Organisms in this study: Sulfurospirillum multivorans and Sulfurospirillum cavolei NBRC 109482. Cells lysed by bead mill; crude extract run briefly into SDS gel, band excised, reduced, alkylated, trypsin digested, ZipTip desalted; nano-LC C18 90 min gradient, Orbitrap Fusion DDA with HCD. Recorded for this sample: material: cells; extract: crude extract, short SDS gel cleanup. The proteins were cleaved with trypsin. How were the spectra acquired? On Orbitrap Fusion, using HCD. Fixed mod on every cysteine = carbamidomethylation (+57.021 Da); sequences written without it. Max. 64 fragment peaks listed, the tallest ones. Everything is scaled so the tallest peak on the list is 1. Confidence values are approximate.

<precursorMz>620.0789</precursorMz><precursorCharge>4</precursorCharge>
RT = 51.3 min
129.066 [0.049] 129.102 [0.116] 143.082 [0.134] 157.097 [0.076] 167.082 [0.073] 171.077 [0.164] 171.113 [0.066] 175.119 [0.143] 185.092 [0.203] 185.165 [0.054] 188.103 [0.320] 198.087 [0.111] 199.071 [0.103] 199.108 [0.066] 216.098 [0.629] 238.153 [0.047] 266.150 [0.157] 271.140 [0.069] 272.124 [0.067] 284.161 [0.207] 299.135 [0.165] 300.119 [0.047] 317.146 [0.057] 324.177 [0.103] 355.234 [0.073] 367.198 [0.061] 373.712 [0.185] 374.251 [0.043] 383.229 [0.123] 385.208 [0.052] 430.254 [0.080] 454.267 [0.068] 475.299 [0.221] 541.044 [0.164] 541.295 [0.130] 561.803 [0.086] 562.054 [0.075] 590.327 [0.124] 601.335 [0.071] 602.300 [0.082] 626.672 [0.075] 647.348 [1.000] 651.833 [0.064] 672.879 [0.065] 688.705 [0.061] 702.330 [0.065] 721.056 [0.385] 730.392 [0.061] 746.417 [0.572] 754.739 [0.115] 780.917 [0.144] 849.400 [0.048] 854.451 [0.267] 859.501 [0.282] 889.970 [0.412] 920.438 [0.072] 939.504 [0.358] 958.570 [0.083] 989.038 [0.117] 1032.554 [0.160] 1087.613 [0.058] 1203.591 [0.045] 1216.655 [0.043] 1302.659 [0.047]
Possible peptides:
- NTTPSVVAFTDKEEVLVGDTAKR 0.99
Formula: C107H177N29O38 | Precursor error: +2.2 ppm | Explained intensity: 87% | Cleavages seen: 20 of 22 | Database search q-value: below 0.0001 | Measured neutral mass: 2476.286 Da | Stretches of unproven order: N1-T2, A21-K22
Annotation: 175.12: y1 | 374.25: y3 | 475.30: y4 | 238.15: y4(2+) | 590.33: y5 | 647.35: y6 | 324.18: y6(2+) | 746.42: y7 | 373.71: y7(2+) | 859.50: y8 | 430.25: y8(2+) | 958.57: y9 | 1087.61: y10 | 1216.66: y11 | 672.88: y12(2+) | 730.39: y13(2+) | 780.92: y14(2+) | 854.45: y15(2+) | 889.97: y16(2+) | 939.50: y17(2+) | 626.67: y17(3+) | 989.04: y18(2+) | 1032.55: y19(2+) | 688.71: y19(3+) | 721.06: y20(3+) | 541.04: y20(4+) | 754.74: y21(3+) | 216.10: b2 | 317.15: b3 | 198.09: b2-H2O | 199.07: b2-NH3 | 299.14: b3-H2O | 300.12: b3-NH3 | 188.10: a2 | 129.10: VG-CO internal | 157.10: VG internal | 167.08: PS-H2O internal | 171.11: VA internal | 185.09: PS internal | 199.11: TP internal | 266.15: PSV-H2O internal | 272.12: VGD internal | 284.16: PSV internal | 383.23: PSVV internal | 385.21: TPSV internal | 454.27: PSVVA internal | 601.34: PSVVAF internal | 541.30: y20(4+)+i